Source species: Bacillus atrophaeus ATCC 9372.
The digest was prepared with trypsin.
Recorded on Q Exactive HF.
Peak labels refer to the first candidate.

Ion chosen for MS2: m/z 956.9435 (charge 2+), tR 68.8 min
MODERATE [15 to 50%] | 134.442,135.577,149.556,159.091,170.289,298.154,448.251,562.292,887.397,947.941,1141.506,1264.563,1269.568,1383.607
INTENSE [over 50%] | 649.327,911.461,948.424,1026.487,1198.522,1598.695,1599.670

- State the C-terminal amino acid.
  Lysine (K).

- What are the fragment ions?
  448.251 [y4], 562.292 [y5 +N], 649.327 [y6 +S], 911.461 [y8 +YV], 1026.487 [y9 +D], 1141.506 [y10 +D], 1198.522 [y11 +G], 1269.568 [y12 +A], 1383.607 [y13 +N], 1598.695 [y15 +NT], 887.397 [b8], 1264.563 [b11 +DYV], 298.154 [b2-NH3], 947.941 [precursor-H2O++], 948.424 [precursor-NH3++], 159.091 [W immonium]

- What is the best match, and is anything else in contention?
  KWNTNAGDDYVSNGPFK
Probability correct: 0.99